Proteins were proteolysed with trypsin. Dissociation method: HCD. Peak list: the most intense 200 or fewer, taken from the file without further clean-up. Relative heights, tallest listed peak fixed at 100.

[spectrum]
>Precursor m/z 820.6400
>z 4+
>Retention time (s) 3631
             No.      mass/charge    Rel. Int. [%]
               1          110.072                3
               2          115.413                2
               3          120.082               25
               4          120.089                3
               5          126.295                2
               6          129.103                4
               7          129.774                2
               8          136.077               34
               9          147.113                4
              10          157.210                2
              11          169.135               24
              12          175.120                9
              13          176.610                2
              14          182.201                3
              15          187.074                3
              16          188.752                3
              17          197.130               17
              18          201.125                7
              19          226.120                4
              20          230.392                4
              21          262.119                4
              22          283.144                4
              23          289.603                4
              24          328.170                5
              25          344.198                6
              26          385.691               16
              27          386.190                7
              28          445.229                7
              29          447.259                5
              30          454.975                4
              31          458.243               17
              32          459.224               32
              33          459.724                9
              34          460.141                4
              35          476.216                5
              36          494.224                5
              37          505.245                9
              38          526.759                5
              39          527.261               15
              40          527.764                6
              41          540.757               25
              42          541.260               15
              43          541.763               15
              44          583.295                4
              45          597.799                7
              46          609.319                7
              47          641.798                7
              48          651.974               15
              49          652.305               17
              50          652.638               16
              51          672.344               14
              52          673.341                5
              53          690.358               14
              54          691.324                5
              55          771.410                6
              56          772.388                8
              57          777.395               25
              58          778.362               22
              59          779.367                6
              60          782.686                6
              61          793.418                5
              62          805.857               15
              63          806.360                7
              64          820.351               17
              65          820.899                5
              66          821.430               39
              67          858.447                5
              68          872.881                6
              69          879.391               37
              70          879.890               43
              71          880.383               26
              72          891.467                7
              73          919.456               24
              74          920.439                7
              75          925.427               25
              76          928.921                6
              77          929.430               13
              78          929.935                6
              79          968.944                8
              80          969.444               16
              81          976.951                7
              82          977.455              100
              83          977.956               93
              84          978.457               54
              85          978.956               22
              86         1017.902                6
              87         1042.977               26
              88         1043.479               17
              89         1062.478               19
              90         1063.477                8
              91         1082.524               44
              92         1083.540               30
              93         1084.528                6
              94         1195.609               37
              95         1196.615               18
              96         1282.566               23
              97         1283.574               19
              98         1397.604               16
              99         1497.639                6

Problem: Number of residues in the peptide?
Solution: 26 residues.

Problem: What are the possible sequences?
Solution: MLNHLYFYIMPVFNVDGYHFSWTNDR (99%)

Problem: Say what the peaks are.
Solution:
977.455  y16^2
977.956  y16^2+i
978.457  y16^2+2i
1082.524  b8
879.890  y14^2+i
879.391  y14^2
1195.609  b9
136.077  imm(Y)
1042.977  y17^2
120.082  imm(F)
925.427  y7
169.135  int. PV-28
919.456  b7
1282.566  y10
978.956  y16^2+3i
778.362  y6
1283.574  y10+i
1062.478  y8
1196.615  b9+i
652.305  y16^3+i
458.243  int. PVFN
197.130  int. PV
1043.479  y17^2+i
652.638  y16^3+2i
969.444  y16-17^2+i
1397.604  y11
651.974  y16^3
805.857  y13^2
672.344  int. PVFNVD
929.430  y15^2+i
175.120  y1
505.245  y4
968.944  y16-17^2
1063.477  y8+i
772.388  b6
806.360  y13^2+i
891.467  a7
609.319  b5
641.798  y10^2
928.921  y15^2
344.198  int. PVF
929.935  y15^2+2i
779.367  y6+i
691.324  y5
328.170  int. MPV
476.216  int. FNVD
262.119  int. FN
110.072  imm(H)

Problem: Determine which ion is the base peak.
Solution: The signal at m/z 977.455 corresponds to y16^2, namely the last 16 residues (PVFNVDGYHFSWTNDR), charge 2+.

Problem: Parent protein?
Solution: Carboxypeptidase A6 (CPA6, Q8N4T0), residues 226 to 251.

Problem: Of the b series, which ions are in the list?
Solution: b5, b6, b7, b8 and b9.

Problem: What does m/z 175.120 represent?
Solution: The ion at m/z 175.120 is y1, corresponding to the last residue (R), charge 1+.